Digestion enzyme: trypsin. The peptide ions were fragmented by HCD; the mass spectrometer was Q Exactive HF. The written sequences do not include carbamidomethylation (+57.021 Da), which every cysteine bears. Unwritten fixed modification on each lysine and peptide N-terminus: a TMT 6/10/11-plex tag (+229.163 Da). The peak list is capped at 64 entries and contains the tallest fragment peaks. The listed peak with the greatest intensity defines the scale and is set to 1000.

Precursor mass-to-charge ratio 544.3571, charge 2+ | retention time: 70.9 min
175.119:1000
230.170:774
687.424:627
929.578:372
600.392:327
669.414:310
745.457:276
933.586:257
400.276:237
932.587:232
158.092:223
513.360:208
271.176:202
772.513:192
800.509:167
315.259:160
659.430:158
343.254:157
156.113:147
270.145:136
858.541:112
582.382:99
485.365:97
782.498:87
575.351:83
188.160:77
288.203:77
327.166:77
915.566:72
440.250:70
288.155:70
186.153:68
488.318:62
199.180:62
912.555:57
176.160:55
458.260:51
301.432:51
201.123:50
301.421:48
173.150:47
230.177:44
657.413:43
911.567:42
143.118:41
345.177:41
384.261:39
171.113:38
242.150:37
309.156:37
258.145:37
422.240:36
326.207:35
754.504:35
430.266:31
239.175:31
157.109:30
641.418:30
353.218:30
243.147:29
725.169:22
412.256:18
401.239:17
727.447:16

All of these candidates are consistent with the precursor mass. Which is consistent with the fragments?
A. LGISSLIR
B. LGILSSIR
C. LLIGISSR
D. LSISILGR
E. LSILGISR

A = LGISSLIR.

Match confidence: high
Labelled peaks:
* 143.118 = int GI-CO
* 157.109 = y1-H2O
* 158.092 = y1-NH3
* 171.113 = int GI
* 175.119 = y1
* 201.123 = int IS
* 230.170 = cleaved tag
* 258.145 = int GIS
* 270.145 = int ISS-H2O
* 271.176 = y2-NH3
* 288.155 = int ISS
* 288.203 = y2
* 315.259 = a1
* 343.254 = b1
* 345.177 = int GISS
* 384.261 = y3-NH3
* 400.276 = b2
* 401.239 = int ISSL
* 485.365 = a3
* 488.318 = y4
* 513.360 = b3
* 575.351 = y5
* 582.382 = b4-H2O
* 600.392 = b4
* 659.430 = a5
* 669.414 = b5-H2O
* 687.424 = b5
* 727.447 = y7-H2O
* 745.457 = y7
* 772.513 = a6
* 782.498 = b6-H2O
* 800.509 = b6